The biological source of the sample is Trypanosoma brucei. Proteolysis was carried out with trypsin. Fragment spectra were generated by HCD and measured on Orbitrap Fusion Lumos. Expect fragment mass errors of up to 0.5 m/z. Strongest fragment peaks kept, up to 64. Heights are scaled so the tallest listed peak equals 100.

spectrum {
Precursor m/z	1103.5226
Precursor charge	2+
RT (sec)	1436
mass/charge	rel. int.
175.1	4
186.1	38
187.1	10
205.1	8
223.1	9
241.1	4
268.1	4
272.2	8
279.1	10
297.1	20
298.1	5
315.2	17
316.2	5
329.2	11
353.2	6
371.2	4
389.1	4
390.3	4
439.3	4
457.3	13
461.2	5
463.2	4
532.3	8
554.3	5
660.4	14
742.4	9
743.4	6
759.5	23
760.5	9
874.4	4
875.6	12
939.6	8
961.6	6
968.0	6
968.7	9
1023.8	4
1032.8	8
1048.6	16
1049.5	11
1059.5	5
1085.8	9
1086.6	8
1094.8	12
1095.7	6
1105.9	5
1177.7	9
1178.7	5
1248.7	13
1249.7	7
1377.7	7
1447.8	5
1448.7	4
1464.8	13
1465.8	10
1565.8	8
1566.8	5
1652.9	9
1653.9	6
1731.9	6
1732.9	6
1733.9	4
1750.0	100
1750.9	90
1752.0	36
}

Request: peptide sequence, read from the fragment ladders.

Neutral precursor mass: 2205.031 Da, from m/z 1103.5226 at charge 2+.

Starting from water plus a proton (19.018), the y series reads from the C-terminus:
y1 175.1: +156.1 = R
y3 390.3: +215.2 = perhaps K/Q + S, or N + T (order unknown)
y4 461.2: +70.9 = A
y5 532.3: +71.1 = A
y(n) 660.4: +128.1 = perhaps K/Q, or A + G (order unknown)
y(n) 759.5: +99.1 = V
y(n) 874.4: +114.9 = D
y(n) 961.6: +87.2 = S
y(n) 1048.6: +87.0 = S
y(n) 1177.7: +129.1 = E
y(n) 1248.7: +71.0 = A
y(n) 1377.7: +129.0 = E
y(n) 1464.8: +87.1 = S
y(n) 1565.8: +101.0 = T
y(n) 1652.9: +87.1 = S
y(n) 1750.0: +97.1 = P
Whole peptide (MH+) minus the last y ion: 456.0 = a gap of unknown composition

b ions, from the N-terminus, starting at a proton (1.007):
b(n) 272.2: +271.2 = perhaps D + R (order unknown)
b(n) 329.2: +57.0 = G
b(n) 457.3: +128.1 = K/Q
b(n) 554.3: +97.0 = P
b(n) 742.4: +188.1 = perhaps G + M, or S + T (order unknown)

Combined: [271.2 Da]G(K/Q)PSTSEAESSDV[128.1 Da]AA[215.2 Da]R. These steps give only the mass of each gap.

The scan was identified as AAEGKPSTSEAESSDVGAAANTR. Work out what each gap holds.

Gap 271.2 -> AAE (271.117)
Gap 128.1 -> GA (128.059)
Gap 215.2 -> NT (215.091)
The whole peptide comes to 2205.015 Da, against 2205.031 measured.

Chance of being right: 99%
Annotated peaks:
175.1 y1+
390.3 y3+
461.2 y4+
532.3 y5+
660.4 y7+
759.5 y8+
874.4 y9+
961.6 y10+
1048.6 y11+
1177.7 y12+
1248.7 y13+
1377.7 y14+
1464.8 y15+
1565.8 y16+
1652.9 y17+
1750.0 y18+
875.6 y18++
939.6 y19++
1032.8 y21++
272.2 b3+
329.2 b4+
457.3 b5+
554.3 b6+
742.4 b8+
1731.9 y18-H2O+
439.3 b5-H2O+
1094.8 p-H2O++
760.5 y8+ 13C
1049.5 y11+ 13C
1178.7 y12+ 13C
1249.7 y13+ 13C
1465.8 y15+ 13C
1566.8 y16+ 13C
1653.9 y17+ 13C
1750.9 y18+ 13C